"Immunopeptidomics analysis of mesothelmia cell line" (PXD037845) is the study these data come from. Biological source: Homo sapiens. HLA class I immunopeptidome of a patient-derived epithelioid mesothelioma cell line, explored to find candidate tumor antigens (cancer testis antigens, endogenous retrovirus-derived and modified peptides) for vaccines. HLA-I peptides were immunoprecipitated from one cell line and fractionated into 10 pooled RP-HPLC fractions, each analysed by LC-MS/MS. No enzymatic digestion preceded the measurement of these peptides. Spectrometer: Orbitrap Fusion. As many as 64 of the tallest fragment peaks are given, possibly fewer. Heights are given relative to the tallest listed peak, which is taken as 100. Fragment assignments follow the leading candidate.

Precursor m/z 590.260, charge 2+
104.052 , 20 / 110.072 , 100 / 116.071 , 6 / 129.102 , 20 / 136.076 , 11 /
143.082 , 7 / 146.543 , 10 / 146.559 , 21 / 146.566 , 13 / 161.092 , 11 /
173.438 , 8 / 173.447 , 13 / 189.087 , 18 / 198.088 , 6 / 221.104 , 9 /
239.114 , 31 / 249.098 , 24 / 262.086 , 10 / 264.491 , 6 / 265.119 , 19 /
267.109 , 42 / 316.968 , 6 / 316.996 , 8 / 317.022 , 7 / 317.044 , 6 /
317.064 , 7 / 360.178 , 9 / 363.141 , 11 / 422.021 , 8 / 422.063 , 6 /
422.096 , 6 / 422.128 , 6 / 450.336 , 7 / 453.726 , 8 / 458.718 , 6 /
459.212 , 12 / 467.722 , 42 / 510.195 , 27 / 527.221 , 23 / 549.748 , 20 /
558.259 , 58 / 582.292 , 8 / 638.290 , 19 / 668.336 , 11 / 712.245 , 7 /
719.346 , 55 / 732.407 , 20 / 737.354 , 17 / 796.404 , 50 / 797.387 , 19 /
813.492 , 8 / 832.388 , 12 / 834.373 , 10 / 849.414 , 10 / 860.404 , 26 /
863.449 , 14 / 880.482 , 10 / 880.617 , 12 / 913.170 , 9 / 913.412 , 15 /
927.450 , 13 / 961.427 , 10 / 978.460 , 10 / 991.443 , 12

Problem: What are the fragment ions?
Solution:
104.052 M immonium
110.072 H immonium
136.076 Y immonium
239.114 a2+
249.098 b2-H2O+
265.119 y2-CH4SO+
267.109 b2+
360.178 b6-H2O++
363.141 b3-H2O+
510.195 b4+
558.259 precursor-CH4SO++
638.290 b5+
719.346 b6-H2O+
737.354 b6+
834.373 b7-NH3+
849.414 y7-CH4SO+
913.412 y7+
978.460 y8-CH4SO+

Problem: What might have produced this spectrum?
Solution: HENEKVNM(ox)Y, probability 0.99

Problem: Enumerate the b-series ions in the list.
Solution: b2, b4, b5 and b6.